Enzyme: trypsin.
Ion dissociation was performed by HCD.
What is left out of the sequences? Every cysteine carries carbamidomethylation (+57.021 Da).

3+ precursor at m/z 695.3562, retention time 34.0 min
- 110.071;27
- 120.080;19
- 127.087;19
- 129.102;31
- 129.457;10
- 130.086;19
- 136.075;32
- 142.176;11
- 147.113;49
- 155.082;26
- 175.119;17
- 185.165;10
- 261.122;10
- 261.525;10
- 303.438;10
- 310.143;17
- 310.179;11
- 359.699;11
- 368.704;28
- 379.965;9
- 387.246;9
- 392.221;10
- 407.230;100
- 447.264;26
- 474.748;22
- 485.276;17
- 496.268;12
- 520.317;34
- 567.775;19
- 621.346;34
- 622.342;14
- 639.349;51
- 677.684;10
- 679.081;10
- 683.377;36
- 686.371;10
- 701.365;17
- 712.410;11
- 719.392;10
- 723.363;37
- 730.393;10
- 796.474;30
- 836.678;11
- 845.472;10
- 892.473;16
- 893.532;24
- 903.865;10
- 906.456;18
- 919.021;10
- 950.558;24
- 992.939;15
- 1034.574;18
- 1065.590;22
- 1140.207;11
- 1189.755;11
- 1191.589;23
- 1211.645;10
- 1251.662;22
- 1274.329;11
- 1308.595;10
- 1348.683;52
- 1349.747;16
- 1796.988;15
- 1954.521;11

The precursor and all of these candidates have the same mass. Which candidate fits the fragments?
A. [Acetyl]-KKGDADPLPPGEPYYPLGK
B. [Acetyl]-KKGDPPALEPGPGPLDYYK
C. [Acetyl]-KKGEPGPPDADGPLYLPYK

Candidate C. The matched b and y ions number 1 for A, 4 for B and 15 for C.

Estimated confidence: highly likely
Peak assignments: 407.230 y3, 1348.683 y12, 639.349 b6, 147.113 y1, 723.363 y13++, 683.377 y5, 621.346 b6-H2O, 520.317 y4, 136.075 imm. Y, 129.102 y1-H2O, 796.474 y6, 368.704 b7++, 447.264 y7++, 155.082 internal PG, 474.748 b9++, 127.087 internal PG-CO, 567.775 b11++, 130.086 y1-NH3, 310.143 internal PPD, 701.365 b14++, 485.276 b4, 310.179 y2, 359.699 b7-H2O++, 261.122 internal PY